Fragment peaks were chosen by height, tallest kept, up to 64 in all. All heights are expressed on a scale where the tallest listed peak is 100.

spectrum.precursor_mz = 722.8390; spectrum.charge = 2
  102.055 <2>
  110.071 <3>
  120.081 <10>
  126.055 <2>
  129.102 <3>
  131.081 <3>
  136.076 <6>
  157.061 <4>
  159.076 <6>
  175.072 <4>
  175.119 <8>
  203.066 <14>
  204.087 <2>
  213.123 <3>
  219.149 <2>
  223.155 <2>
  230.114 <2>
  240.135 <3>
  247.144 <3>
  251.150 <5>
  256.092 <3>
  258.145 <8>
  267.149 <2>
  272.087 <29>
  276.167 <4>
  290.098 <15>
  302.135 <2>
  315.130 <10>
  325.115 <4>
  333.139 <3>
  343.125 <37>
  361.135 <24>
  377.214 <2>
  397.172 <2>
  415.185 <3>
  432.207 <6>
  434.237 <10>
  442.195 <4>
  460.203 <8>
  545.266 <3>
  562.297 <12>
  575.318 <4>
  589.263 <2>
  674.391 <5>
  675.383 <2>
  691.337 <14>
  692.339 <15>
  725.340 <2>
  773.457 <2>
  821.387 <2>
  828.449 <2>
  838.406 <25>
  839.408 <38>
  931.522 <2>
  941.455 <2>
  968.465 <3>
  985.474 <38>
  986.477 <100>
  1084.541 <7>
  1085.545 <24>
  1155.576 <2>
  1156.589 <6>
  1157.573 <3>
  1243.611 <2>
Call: SDSAVFFEQGTTR (almost certain)
Formula: C62H93N17O23; Calculated monoisotopic mass: 1443.6630 Da; Explained intensity: 55%; Protein's organism: Homo sapiens; Precursor neutral mass: 1443.663 Da; Termini: one end was not made by the enzyme; Residues the ladder does not order: S1-D2
What each peak is: 985.474 is y8, 343.125 is b4-H2O, 272.087 is b3-H2O, 838.406 is y7, 361.135 is b4, 290.098 is b3, 691.337 is y6, 203.066 is b2, 562.297 is y5, 434.237 is y4, 120.081 is immonium F, 315.130 is int(EQG), 175.119 is y1, 258.145 is int(SAV), 460.203 is b5, 1084.541 is y9, 159.076 is int(SA), 432.207 is a5, 442.195 is b5-H2O, 175.072 is a2, 276.167 is y2, 333.139 is a4, 240.135 is int(SAV-H2O), 247.144 is int(VF), 131.081 is int(SA-CO), 545.266 is y5-NH3, 377.214 is y3, 821.387 is y7-NH3, 219.149 is int(VF-CO), 589.263 is b6-H2O, 1155.576 is y10, 102.055 is immonium E

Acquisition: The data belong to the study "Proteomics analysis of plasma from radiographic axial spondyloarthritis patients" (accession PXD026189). Sample source (organism): Homo sapiens. Conditions of this sample: material: depleted plasma; treatment: adalimumab; clinical group: axial spondyloarthritis, non-responder. Enzyme used for proteolysis: trypsin. The instrument was Q Exactive HF.